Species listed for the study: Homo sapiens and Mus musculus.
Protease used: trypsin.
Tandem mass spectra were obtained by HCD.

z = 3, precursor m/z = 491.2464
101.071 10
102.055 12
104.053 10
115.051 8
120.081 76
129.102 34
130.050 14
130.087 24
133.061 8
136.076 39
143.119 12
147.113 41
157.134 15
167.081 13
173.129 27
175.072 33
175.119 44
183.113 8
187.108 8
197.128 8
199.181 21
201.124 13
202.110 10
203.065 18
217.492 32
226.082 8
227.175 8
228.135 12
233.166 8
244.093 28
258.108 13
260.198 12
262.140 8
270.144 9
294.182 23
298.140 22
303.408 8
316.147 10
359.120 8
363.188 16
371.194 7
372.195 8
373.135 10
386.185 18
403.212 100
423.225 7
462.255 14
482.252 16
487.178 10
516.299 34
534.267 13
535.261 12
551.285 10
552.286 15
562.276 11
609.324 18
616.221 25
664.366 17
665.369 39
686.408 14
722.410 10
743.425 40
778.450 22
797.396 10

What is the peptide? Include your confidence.
NEDQEIGGIIPMR
Assignment confidence: high, 99%

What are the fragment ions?
403.21 [y3+], 175.12 [y1+], 743.43 [y7+], 516.30 [y4+], 244.09 [b2+], 616.22 [b5+], 386.19 [y3-NH3+], 686.41 [y6+], 228.14 [int. IGG], 102.06 [imm E], 202.11 [y3++], 101.07 [imm Q], 104.05 [imm M], 487.18 [b4+], 373.14 [int. EDQ], 226.08 [b2-H2O+], 359.12 [b3+], 371.19 [int. QEI]

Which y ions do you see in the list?
y1, y3, y4, y6 and y7.

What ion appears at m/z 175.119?
The peak at m/z 175.119 is assigned to y1+, which represents the last residue (R), charge 1+.